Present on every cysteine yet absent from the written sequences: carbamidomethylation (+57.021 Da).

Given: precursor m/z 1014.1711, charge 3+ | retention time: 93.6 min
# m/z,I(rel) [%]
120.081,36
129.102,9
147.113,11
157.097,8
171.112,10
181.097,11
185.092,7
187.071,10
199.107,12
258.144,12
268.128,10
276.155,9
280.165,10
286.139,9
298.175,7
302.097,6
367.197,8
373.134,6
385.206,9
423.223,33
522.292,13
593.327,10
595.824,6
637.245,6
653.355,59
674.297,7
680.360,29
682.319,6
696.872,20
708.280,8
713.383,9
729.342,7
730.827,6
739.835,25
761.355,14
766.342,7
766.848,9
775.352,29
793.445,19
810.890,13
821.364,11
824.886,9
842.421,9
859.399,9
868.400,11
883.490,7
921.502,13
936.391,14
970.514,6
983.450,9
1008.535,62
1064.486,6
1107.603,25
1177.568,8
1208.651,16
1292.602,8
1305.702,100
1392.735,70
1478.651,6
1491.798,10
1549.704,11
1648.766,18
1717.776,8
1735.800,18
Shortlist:
1) FNGSTEALDKLDADAVSPTVSQLSAVFEK selected as M+1 [fairly high]
PTMs: none; Molecular formula: C133H211N33O48; Bond coverage: 14 of 28
Peak annotations: {"F immonium": 120.081, "y1-H2O": 129.102, "y1": 147.113, "int. SP-CO": 157.097, "int. AV": 171.112, "int. PT-H2O": 181.097, "int. SP": 185.092, "int. DA": 187.071, "int. PT": 199.107, "y2-H2O": 258.144, "y2": 276.155, "int. PTV-H2O": 280.165, "int. DAV": 286.139, "int. PTV": 298.175, "int. DAD": 302.097, "int. DADA": 373.134, "int. VSPT": 385.206, "y3": 423.223, "y4": 522.292, "y5": 593.327, "y11-H2O^2": 595.824, "y12^2": 653.355, "y6": 680.360, "y13^2": 696.872, "b14-NH3^2": 730.827, "b15-NH3^2": 766.342, "b15-NH3^2 iso1": 766.848, "y7": 793.445, "b17-NH3^2": 859.399, "y8": 921.502, "y9": 1008.535, "y10": 1107.603, "y11": 1208.651, "y12": 1305.702, "y13": 1392.735, "y14": 1491.798, "b17-NH3": 1717.776}

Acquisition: Derived from Mus musculus. Sample conditions: material: brain lysate; extract: RNA pulldown eluate (biotin elution). The digest was prepared with trypsin. Acquired on Q Exactive HF.